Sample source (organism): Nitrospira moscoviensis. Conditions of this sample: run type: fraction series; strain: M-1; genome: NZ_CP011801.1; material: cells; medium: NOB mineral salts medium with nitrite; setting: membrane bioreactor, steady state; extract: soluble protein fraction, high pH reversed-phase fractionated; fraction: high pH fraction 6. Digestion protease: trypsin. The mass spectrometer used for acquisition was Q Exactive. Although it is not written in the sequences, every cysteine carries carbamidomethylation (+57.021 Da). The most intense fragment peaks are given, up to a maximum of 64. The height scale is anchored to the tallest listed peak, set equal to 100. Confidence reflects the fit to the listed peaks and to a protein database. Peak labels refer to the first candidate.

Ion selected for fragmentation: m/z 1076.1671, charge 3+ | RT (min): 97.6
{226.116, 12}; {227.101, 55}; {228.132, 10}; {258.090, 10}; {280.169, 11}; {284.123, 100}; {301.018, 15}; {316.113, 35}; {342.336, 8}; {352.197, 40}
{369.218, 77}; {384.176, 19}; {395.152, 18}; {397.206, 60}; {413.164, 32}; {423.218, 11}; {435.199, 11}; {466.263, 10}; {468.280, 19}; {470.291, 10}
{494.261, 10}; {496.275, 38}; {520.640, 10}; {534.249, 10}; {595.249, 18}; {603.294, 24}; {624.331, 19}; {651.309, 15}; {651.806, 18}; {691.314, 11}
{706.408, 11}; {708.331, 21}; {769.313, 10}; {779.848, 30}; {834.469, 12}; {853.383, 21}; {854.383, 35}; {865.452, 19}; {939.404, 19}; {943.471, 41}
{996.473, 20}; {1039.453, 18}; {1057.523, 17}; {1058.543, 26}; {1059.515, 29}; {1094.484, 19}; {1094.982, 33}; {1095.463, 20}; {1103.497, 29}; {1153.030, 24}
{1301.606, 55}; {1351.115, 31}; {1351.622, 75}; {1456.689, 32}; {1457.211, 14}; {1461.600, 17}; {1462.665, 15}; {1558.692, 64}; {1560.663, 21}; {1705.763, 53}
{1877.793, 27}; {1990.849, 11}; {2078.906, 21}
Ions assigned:
435.20	y3 +CQK
603.29	y5 +PA
943.47	y8 +PSR
1103.50	y9 +C
1301.61	y11 +PT
651.31	y11^2+
1558.69	y13 +PC
779.85	y13^2+
1705.76	y14 +F
853.38	y14^2+
1877.79	y16 +GD
939.40	y16^2+
1039.45	y18^2+ +SL
1153.03	y20^2+ +VQ
1351.12	y24^2+
316.11	b3 +DAE
413.16	b4 +P
1094.48	y19-H2O^2+
1094.98	y19-NH3^2+
395.15	b4-H2O
284.12	int PDA
397.21	int LPDA
494.26	int PLPDA
496.28	int PDAIV
624.33	int PDAIVQ
651.81	y11^2+ isotope
1351.62	y24^2+ isotope
Shortlist:
- DAEPLPDAIVQSLGDFPCPTCPSRPACQK, probable
Modified residues: only the fixed ones
Precursor mass error: -3.0 ppm
Intensity explained: 57%
Cleavages seen: 13 of 28
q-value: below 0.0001
Species: Nitrospira moscoviensis
Measured neutral mass: 3225.479 Da
Residues whose order the peaks leave open: D1-E3, P6-I9, V10-Q11, S12-L13, G14-D15, P17-C18, P19-T20, P22-R24, P25-A26, C27-K29